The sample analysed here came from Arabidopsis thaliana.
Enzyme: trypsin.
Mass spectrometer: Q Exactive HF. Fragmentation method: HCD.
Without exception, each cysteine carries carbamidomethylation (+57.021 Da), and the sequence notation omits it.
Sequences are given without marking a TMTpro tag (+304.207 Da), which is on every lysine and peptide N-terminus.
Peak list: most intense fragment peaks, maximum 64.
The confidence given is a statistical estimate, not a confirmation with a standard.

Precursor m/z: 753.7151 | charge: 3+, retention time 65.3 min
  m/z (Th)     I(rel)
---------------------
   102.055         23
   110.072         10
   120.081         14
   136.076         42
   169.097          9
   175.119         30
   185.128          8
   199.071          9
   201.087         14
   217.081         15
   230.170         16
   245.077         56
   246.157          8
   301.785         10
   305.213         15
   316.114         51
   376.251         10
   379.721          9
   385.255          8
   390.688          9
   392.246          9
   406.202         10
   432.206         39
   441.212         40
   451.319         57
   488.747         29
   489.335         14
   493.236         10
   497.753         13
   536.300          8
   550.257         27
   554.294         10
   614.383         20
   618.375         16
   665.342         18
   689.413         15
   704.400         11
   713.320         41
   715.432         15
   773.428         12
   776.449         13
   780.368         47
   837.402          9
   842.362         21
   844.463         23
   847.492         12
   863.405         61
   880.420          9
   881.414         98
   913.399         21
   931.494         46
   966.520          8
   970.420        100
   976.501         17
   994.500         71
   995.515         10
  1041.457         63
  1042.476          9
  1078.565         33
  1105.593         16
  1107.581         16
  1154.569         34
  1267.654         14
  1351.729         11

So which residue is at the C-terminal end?
K (lysine).

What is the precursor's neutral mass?
Mass (neutral) 2258.123 Da, computed as (m/z − 1.00728) × 3.

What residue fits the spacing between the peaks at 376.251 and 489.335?
Gap 113.084: leucine or isoleucine (L/I), residue mass 113.084.

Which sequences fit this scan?
* AIEASAEEYM(+15.99)ETYK (almost certain)

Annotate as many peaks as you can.
451.32 y1; 614.38 y2; 715.43 y3; 844.46 y4; 1154.57 y6; 376.25 b1; 489.34 b2; 618.38 b3; 689.41 b4; 776.45 b5; 847.49 b6; 102.06 imm. E; 136.08 imm. Y; 305.21 whole tag
Probably co-isolated: SSGEDTIILAGAEYGSGSSR, 3+, precursor 754.38. Ions: 175.12 y1; 406.20 y4; 493.24 y5; 536.30 b3; 550.26 y6; 665.34 b4; 713.32 y7; 780.37 b5; 842.36 y8; 881.41 b6; 913.40 y9; 970.42 y10; 994.50 b7; 1041.46 y11; 1107.58 b8